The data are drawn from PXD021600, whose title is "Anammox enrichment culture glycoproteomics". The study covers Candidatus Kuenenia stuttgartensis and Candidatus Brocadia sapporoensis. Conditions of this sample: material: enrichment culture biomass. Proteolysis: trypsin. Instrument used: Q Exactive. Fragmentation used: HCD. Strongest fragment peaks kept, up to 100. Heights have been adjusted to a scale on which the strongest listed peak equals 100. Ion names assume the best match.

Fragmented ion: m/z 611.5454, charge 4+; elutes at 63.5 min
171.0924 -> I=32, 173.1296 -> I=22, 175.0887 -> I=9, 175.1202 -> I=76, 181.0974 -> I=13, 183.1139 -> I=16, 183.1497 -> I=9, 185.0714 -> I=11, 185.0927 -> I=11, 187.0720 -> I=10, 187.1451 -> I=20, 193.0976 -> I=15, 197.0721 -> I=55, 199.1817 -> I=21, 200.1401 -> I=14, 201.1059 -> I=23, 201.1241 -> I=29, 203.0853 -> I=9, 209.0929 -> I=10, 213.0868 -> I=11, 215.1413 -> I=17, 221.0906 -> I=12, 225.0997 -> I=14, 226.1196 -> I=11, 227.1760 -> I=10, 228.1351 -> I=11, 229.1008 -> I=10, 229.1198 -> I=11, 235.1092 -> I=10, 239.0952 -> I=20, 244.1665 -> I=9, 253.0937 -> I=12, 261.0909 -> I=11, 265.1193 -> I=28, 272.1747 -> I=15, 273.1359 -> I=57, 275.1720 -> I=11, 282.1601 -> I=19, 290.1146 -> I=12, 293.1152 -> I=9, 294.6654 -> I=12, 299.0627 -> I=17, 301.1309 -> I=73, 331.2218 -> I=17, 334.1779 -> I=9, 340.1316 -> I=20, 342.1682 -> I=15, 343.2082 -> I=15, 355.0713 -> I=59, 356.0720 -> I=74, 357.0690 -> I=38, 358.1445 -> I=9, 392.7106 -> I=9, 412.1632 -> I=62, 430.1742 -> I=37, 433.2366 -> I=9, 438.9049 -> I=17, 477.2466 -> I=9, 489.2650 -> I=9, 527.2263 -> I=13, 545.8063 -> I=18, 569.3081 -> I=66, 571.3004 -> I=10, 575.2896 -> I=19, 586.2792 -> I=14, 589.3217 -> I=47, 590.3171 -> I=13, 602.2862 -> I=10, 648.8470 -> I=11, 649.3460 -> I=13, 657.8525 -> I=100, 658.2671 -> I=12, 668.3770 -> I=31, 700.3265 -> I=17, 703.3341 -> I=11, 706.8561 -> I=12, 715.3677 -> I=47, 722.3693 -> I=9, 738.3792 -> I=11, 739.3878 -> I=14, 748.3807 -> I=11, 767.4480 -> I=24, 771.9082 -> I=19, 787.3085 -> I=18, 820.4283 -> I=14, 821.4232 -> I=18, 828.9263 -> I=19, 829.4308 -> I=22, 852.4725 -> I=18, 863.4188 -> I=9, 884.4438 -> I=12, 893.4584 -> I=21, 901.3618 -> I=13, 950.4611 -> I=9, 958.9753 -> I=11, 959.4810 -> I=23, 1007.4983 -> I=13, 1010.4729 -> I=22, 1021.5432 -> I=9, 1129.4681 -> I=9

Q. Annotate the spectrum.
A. 173.1296 int. SI-CO; 175.1202 y1; 183.1139 int. SI-H2O; 200.1401 int. NL-CO; 201.1059 int. PM-CO; 201.1241 int. SI; 225.0997 int. HS; 228.1351 int. NL; 229.1008 int. PM; 229.1198 int. LD; 253.0937 int. DH; 261.0909 int. ME; 265.1193 int. YE-CO; 273.1359 a2; 293.1152 int. YE; 294.6654 y4^2; 301.1309 b2; 331.2218 y2; 340.1316 int. EPM-H2O; 358.1445 int. EPM; 412.1632 b3-H2O; 430.1742 b3; 438.9049 y10^3; 477.2466 y11^3; 489.2650 y7^2; 527.2263 b4; 545.8063 y8^2; 571.3004 y4-NH3; 589.3217 y9^2; 648.8470 y10-H2O^2; 649.3460 y10-NH3^2; 657.8525 y10^2; 658.2671 b5; 706.8561 y11-NH3^2; 715.3677 y11^2; 771.9082 y12^2; 787.3085 b6; 828.9263 y13^2; 829.4308 y13^2+i; 884.4438 y14-H2O^2; 893.4584 y14^2; 901.3618 b7; 950.4611 y15-NH3^2; 958.9753 y15^2; 959.4810 y15^2+i; 1007.4983 y16^2; 1129.4681 b9

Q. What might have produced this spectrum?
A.
* HYEPMENLDHSIFIEQERR, very high

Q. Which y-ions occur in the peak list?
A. y1, y2, y4, y7, y8, y9, y10, y11, y12, y13, y14, y15 and y16.

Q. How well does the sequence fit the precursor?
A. Expected m/z 611.5419; deviation +5.7 ppm.

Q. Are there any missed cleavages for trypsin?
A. Uncut after R18; total 1.